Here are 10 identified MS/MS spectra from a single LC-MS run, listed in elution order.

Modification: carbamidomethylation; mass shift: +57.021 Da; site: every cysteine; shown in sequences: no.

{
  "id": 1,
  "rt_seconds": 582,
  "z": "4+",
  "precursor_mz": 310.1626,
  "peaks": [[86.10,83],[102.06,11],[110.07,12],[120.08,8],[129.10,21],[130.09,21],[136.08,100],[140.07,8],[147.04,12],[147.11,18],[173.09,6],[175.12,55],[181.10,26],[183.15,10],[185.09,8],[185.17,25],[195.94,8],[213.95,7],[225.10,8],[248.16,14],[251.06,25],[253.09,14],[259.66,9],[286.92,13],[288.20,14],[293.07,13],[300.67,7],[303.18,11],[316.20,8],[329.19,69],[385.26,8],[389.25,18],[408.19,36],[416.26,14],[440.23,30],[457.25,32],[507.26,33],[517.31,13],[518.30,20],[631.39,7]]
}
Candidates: {"ADHGEPIGRGTK": "fairly confident"}
Modified residues: none | Monoisotopic mass: 1236.6211 Da | Mass error: +0.2 ppm | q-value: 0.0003
Assignments:
- 86.10: immonium L/I
- 102.06: immonium E
- 110.07: immonium H
- 129.10: y1-H2O
- 130.09: y1-NH3
- 147.11: y1
- 248.16: y2
- 259.66: y5++
- 316.20: y6++
- 518.30: y5
- 631.39: y6

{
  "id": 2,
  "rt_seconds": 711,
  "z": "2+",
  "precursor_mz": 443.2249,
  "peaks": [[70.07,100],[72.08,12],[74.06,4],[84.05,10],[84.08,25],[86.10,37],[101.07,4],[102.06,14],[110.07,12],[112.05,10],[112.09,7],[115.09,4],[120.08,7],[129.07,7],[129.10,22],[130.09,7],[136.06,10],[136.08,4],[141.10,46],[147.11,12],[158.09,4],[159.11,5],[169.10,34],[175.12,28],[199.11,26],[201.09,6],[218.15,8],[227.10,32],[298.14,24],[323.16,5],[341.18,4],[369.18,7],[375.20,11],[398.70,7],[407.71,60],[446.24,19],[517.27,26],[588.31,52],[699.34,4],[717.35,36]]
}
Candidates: {"APEAAAAER": "confident"}
Modified residues: none | Monoisotopic mass: 884.4352 Da | Mass error: +0.1 ppm | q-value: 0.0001
Assignments:
- 70.07: immonium P
- 84.05: immonium E-H2O
- 102.06: immonium E
- 112.09: immonium R-NH3
- 141.10: a2
- 158.09: y1-NH3
- 169.10: b2
- 175.12: y1
- 199.11: internal PE-CO
- 201.09: internal EA
- 227.10: internal PE
- 298.14: b3
- 341.18: a4
- 369.18: b4
- 375.20: y3
- 398.70: y8-H2O++
- 407.71: y8++
- 446.24: y4
- 517.27: y5
- 588.31: y6
- 699.34: y7-H2O
- 717.35: y7

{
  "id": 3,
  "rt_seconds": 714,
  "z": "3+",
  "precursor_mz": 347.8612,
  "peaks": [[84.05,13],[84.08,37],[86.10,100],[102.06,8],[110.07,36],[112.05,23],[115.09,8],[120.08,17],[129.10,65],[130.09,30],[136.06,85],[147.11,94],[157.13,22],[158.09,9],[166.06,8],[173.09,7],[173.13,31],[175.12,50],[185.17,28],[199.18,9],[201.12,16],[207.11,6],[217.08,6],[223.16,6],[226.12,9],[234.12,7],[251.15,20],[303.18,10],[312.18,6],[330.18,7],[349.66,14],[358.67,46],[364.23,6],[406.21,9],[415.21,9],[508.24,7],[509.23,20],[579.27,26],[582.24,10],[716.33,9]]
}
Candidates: {"VILHSSSGNK": "fairly confident"}
Modified residues: none | Monoisotopic mass: 1040.5615 Da | Mass error: +0.3 ppm | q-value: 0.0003
Assignments:
- 84.08: immonium K-NH3
- 86.10: immonium L/I
- 110.07: immonium H
- 129.10: y1-H2O
- 130.09: y1-NH3
- 147.11: y1
- 185.17: a2
- 223.16: internal LH-CO
- 251.15: internal LH
- 349.66: y7-H2O++
- 358.67: y7++
- 364.23: internal ILH
- 406.21: y8-H2O++
- 415.21: y8++
- 579.27: y6
- 716.33: y7

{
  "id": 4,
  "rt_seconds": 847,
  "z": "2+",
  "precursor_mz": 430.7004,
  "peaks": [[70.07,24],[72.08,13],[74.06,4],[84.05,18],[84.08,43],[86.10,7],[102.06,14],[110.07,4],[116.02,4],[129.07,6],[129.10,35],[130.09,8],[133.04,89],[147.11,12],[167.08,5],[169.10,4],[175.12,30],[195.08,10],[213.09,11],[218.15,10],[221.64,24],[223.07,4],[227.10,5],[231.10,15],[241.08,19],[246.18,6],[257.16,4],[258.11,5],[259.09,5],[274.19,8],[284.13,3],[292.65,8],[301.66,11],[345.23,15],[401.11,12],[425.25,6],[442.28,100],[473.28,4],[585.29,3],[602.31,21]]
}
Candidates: {"EECPAVR": "confident"}
Modified residues: only the fixed ones | Monoisotopic mass: 859.3858 Da | Mass error: +0.5 ppm | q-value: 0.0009
Assignments:
- 70.07: immonium P
- 72.08: immonium V
- 84.05: immonium E-H2O
- 102.06: a1
- 133.04: immonium C(cam)
- 169.10: internal PA
- 175.12: y1
- 221.64: y4++
- 231.10: a2
- 241.08: b2-H2O
- 257.16: y2-NH3
- 259.09: b2
- 274.19: y2
- 301.66: y5++
- 345.23: y3
- 401.11: b3-H2O
- 425.25: y4-NH3
- 442.28: y4
- 585.29: y5-NH3
- 602.31: y5

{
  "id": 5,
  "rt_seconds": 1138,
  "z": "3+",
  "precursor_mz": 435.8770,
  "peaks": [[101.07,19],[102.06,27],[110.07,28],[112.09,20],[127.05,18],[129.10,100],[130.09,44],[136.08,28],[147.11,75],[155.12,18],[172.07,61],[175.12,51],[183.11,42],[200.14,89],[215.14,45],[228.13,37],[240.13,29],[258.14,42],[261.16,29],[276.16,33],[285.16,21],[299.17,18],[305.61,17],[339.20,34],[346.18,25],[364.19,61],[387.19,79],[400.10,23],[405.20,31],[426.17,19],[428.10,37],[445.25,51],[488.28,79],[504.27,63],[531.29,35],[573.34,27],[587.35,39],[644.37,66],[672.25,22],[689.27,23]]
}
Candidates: {"KDDESNLVEEK": "confident"}
Modified residues: none | Monoisotopic mass: 1304.6096 Da | Mass error: -0.3 ppm | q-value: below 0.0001
Assignments:
- 102.06: immonium E
- 129.10: y1-H2O
- 130.09: y1-NH3
- 147.11: y1
- 258.14: y2-H2O
- 276.16: y2
- 387.19: y3-H2O
- 405.20: y3
- 504.27: y4
- 672.25: b6-NH3
- 689.27: b6

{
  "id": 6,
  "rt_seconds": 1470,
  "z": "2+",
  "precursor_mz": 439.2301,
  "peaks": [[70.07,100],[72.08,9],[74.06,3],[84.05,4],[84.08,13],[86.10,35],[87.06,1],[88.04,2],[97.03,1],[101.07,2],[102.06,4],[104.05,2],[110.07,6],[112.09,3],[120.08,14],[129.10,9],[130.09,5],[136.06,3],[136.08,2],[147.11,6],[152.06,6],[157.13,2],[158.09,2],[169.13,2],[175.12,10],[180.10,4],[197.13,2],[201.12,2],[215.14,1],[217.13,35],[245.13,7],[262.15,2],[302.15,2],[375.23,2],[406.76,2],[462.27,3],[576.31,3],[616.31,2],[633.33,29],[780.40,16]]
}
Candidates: {"PFGNSISR": "fairly confident"}
Modified residues: none | Monoisotopic mass: 876.4454 Da | Mass error: +0.3 ppm
Assignments:
- 70.07: immonium P
- 86.10: immonium L/I
- 87.06: immonium N
- 112.09: immonium R-NH3
- 120.08: immonium F
- 158.09: y1-NH3
- 175.12: y1
- 201.12: internal SI
- 217.13: a2
- 245.13: b2
- 262.15: y2
- 302.15: b3
- 375.23: y3
- 462.27: y4
- 576.31: y5
- 616.31: b6
- 633.33: y6
- 780.40: y7

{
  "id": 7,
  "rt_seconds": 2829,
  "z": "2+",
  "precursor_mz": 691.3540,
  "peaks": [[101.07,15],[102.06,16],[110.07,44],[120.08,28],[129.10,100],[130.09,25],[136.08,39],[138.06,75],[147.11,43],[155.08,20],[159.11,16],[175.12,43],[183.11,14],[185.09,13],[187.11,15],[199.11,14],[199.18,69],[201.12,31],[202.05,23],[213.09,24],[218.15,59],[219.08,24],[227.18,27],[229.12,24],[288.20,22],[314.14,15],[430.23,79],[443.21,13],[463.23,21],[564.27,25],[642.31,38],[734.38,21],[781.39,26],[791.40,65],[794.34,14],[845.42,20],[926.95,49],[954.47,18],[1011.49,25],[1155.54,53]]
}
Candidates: {"LLGSGYGGLTGGSSR": "confident"}
Modified residues: none | Monoisotopic mass: 1380.6997 Da | Mass error: -4.6 ppm | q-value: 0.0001
Assignments:
- 136.08: immonium Y
- 175.12: y1
- 199.18: a2
- 227.18: b2
- 463.23: y5
- 564.27: y6
- 734.38: y8
- 791.40: y9
- 954.47: y10
- 1011.49: y11
- 1155.54: y13

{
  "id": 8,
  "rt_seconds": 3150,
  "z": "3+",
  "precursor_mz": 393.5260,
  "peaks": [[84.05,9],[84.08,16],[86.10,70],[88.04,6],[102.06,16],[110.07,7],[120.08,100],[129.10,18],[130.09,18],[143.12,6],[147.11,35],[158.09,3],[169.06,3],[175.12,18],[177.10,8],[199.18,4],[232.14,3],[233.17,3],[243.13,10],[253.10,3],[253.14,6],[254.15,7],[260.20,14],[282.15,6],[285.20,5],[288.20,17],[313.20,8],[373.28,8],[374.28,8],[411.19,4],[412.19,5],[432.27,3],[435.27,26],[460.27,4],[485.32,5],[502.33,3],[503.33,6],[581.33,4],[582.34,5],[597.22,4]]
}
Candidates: {"DQHDTFFLR": "fairly confident"}
Modified residues: none | Monoisotopic mass: 1177.5516 Da | Mass error: +3.9 ppm | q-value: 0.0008
Assignments:
- 84.05: immonium Q-NH3
- 86.10: immonium L/I
- 88.04: a1
- 110.07: immonium H
- 120.08: immonium F
- 158.09: y1-NH3
- 175.12: y1
- 253.10: internal HD
- 288.20: y2
- 435.27: y3
- 582.34: y4
- 597.22: b5

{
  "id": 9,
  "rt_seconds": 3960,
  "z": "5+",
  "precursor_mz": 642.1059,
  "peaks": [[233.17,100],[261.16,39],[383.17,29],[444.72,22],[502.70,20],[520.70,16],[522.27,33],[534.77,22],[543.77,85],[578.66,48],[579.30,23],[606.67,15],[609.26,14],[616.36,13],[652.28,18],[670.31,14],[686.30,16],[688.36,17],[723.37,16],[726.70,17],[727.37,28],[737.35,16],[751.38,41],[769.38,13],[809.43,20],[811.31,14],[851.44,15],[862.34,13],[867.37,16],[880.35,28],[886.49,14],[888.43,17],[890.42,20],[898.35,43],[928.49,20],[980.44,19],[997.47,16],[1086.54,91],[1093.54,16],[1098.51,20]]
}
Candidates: {"GTHSPESDSIQWFHNGNLIPTHTQPSYR": "fairly confident"}
Modified residues: none | Monoisotopic mass: 3205.4966 Da | Mass error: -1.1 ppm | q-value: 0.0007
Assignments:
- 383.17: b4
- 444.72: y7++
- 522.27: y4
- 534.77: y9-H2O++
- 543.77: y9++
- 609.26: b6
- 751.38: y6
- 811.31: b8
- 880.35: b9-H2O
- 888.43: y7
- 898.35: b9
- 1086.54: y9

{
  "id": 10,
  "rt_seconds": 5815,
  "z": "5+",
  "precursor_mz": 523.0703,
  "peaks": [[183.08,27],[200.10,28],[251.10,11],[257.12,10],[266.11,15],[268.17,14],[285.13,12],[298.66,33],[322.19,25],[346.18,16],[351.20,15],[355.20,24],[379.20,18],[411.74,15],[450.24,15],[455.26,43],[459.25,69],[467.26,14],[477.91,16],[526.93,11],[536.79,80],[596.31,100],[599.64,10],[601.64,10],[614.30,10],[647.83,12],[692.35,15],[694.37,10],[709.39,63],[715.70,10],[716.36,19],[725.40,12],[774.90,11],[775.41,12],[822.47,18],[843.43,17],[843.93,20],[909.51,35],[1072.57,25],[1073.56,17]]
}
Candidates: {"AQGPLAM[+15.9949]LQHFDTIYSILHHFR": "confident"}
Modified residues: oxidation on M7 | Monoisotopic mass: 2610.3165 Da | Mass error: -0.5 ppm | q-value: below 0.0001
Assignments:
- 183.08: b2-NH3
- 200.10: b2
- 251.10: internal YS
- 268.17: internal GPL
- 285.13: internal HF
- 298.66: y4++
- 322.19: y2
- 355.20: y5++
- 411.74: y6++
- 450.24: b5-NH3
- 455.26: y7++
- 459.25: y3
- 467.26: b5
- 536.79: y8++
- 596.31: y4
- 709.39: y5
- 715.70: y17+++
- 774.90: y12++
- 775.41: y12++ M+1
- 822.47: y6
- 843.43: y13++
- 843.93: y13++ M+1
- 909.51: y7
- 1072.57: y8

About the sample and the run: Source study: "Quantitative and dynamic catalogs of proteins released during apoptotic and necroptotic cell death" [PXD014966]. The sample material stems from Homo sapiens. Conditions of this sample: treatment: vehicle (DMSO); time: 7 h; method: label-free. Proteolytic enzyme: trypsin. Acquired with HCD fragmentation.